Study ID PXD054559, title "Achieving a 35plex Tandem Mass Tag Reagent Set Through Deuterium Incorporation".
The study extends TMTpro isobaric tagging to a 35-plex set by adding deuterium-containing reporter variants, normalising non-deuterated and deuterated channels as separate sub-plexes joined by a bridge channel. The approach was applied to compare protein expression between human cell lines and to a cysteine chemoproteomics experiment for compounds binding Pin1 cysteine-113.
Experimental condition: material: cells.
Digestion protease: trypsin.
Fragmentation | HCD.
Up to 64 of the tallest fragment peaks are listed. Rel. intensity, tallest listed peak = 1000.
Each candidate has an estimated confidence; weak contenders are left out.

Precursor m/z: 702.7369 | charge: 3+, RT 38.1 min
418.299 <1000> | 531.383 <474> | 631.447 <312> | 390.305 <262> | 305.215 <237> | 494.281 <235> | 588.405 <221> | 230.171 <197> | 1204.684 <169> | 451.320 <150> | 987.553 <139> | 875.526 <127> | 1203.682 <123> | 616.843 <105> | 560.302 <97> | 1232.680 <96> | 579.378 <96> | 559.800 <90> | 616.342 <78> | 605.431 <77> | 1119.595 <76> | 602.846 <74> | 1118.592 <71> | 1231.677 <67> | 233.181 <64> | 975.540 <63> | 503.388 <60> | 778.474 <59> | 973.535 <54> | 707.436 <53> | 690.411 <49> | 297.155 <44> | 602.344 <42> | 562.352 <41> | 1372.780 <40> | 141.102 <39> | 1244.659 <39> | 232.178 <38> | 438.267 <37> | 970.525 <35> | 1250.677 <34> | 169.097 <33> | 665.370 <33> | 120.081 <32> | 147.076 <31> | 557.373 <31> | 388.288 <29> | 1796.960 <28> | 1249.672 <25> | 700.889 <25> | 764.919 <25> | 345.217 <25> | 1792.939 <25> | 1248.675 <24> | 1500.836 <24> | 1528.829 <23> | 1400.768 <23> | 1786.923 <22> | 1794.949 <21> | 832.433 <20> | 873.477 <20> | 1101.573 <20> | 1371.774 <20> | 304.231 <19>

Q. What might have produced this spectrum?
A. (+304.21)-LRPGGSDMLPAQQK(+304.21)
Assignment confidence: 0.99
Could also be: none found

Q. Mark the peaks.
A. internal PA-CO at 141.102, internal PA at 169.097, internal PAQ at 297.155, tag ion at 305.215, a(1) at 390.305, b(1) at 418.299, y(5)++ at 438.267, y(1) at 451.320, b(7)++ at 494.281, b(2)-NH3 at 557.373, b(8)++ at 559.800, b(8)++ isotope at 560.302, y(2)-NH3 at 562.352, y(2) at 579.378, b(9)++ at 616.342, b(9)++ isotope at 616.843, y(3)-NH3 at 690.411, y(3) at 707.436, y(4) at 778.474, y(5) at 875.526, b(7)-NH3 at 970.525, b(7) at 987.553, b(8)-NH3 at 1101.573, b(8) at 1118.592, b(8) isotope at 1119.595, a(9) at 1203.682, a(9) isotope at 1204.684, b(9) at 1231.677, b(9) isotope at 1232.680

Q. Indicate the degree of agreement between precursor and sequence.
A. The calculated value is m/z 702.7377, and the resulting error is -1.1 ppm.

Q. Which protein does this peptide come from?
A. B-cell CLL/lymphoma 9 protein (BCL9, O00512), residues 750 to 763.